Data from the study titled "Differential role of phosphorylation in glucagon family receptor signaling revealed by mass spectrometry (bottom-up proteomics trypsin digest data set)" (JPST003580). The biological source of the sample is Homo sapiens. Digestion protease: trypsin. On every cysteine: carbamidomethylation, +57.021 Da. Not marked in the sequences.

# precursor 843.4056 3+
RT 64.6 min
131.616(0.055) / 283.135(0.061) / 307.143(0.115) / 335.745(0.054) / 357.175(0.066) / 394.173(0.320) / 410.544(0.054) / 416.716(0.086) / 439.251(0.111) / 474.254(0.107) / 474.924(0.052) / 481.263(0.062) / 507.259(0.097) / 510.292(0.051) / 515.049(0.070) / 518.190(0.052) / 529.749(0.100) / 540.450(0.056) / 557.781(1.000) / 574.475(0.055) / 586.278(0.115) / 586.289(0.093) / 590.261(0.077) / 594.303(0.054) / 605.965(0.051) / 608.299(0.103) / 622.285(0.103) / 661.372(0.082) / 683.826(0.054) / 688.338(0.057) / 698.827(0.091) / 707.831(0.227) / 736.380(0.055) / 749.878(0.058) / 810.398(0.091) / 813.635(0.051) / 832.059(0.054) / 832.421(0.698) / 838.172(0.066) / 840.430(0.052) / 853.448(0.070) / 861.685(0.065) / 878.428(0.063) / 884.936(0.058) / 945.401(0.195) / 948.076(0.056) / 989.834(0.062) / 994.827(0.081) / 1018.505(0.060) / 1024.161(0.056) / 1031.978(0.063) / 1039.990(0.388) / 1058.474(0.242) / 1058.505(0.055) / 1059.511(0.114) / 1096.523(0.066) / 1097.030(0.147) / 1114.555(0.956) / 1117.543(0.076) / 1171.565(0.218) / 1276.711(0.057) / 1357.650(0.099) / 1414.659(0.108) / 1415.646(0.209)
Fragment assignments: -
Call: no confident match
Measured neutral mass: 2527.195 Da